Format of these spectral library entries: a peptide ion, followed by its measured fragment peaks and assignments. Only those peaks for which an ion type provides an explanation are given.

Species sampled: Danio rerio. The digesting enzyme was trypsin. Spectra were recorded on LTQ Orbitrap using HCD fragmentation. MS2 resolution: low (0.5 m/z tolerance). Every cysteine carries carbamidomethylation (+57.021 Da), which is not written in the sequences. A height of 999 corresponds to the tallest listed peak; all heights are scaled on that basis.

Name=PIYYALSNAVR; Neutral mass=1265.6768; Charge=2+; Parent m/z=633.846
│ peak_mz │ RA │ Annotation │
│ 136.08 │ 65 │ immonium Y │
│ 175.15 │ 70 │ y1+ │
│ 183.15 │ 747 │ a2+ │
│ 211.18 │ 429 │ b2+ │
│ 327.18 │ 32 │ y3-H2O+ │
│ 374.27 │ 213 │ b3+ │
│ 375.25 │ 22 │ b3+ iso1 │
│ 459.32 │ 41 │ y4+ │
│ 509.36 │ 55 │ a4+ │
│ 537.23 │ 49 │ b4+ │
│ 546.30 │ 139 │ y5+ │
│ 547.27 │ 29 │ y5+ iso1 │
│ 580.23 │ 25 │ a5+ │
│ 608.29 │ 48 │ b5+ │
│ 659.38 │ 223 │ y6+ │
│ 660.35 │ 49 │ y6+ iso1 │
│ 730.39 │ 379 │ y7+ │
│ 731.43 │ 100 │ y7+ iso1 │
│ 893.45 │ 494 │ y8+ │
│ 894.42 │ 168 │ y8+ iso1 │
│ 1039.42 │ 31 │ y9-NH3+ │
│ 1056.51 │ 999 │ y9+ │
│ 1057.47 │ 452 │ y9+ iso1 │
│ 1169.59 │ 131 │ y10+ │
│ 1170.57 │ 64 │ y10+ iso1 │
Match confidence: confident

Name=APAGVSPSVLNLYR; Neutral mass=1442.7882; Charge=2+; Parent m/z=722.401
│ peak_mz │ RA │ Annotation │
│ 136.10 │ 60 │ immonium Y │
│ 141.12 │ 179 │ a2+ │
│ 169.12 │ 254 │ b2+ │
│ 175.15 │ 57 │ y1+ │
│ 240.22 │ 95 │ b3+ │
│ 297.21 │ 332 │ b4+ │
│ 368.21 │ 264 │ a5+ │
│ 396.24 │ 216 │ b5+ │
│ 397.31 │ 59 │ b5+ iso1 │
│ 455.23 │ 55 │ a6+ │
│ 465.15 │ 83 │ b6-H2O+ │
│ 481.30 │ 105 │ y8++ │
│ 483.26 │ 106 │ b6+ │
│ 524.95 │ 45 │ y9++ │
│ 565.29 │ 75 │ y4+ │
│ 678.42 │ 127 │ y5+ │
│ 686.99 │ 353 │ y13++ │
│ 713.54 │ 63 │ parent-H2O++ │
│ 864.53 │ 70 │ y7+ │
│ 961.53 │ 868 │ y8+ │
│ 962.49 │ 275 │ y8+ iso1 │
│ 1048.54 │ 999 │ y9+ │
│ 1049.53 │ 393 │ y9+ iso1 │
│ 1147.63 │ 148 │ y10+ │
│ 1148.59 │ 46 │ y10+ iso1 │
│ 1204.61 │ 328 │ y11+ │
│ 1205.67 │ 142 │ y11+ iso1 │
│ 1275.62 │ 314 │ y12+ │
│ 1276.76 │ 222 │ y12+ iso1 │
Match confidence: confident

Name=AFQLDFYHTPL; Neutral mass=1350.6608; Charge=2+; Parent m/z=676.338
│ peak_mz │ RA │ Annotation │
│ 191.04 │ 999 │ a2+ │
│ 219.13 │ 537 │ b2+ │
│ 229.15 │ 717 │ y2+ │
│ 330.18 │ 208 │ y3+ or b3-NH3+ │
│ 347.14 │ 435 │ b3+ │
│ 449.21 │ 308 │ y4-H2O+ │
│ 467.33 │ 170 │ y4+ │
│ 558.37 │ 264 │ y9-H2O++ or b5-NH3+ │
│ 759.33 │ 235 │ y6-H2O+ │
│ 777.29 │ 741 │ y6+ │
│ 778.29 │ 267 │ y6+ iso1 │
│ 874.40 │ 210 │ y7-H2O+ │
│ 892.44 │ 208 │ y7+ │
│ 893.53 │ 129 │ y7+ iso1 │
│ 987.51 │ 231 │ y8-H2O+ │
│ 988.45 │ 142 │ y8-H2O+ iso1 │
│ 1005.45 │ 247 │ y8+ │
│ 1006.43 │ 177 │ y8+ iso1 │
│ 1115.50 │ 114 │ y9-H2O+ │
│ 1116.53 │ 196 │ y9-NH3+ │
│ 1133.56 │ 118 │ y9+ │
Match confidence: confident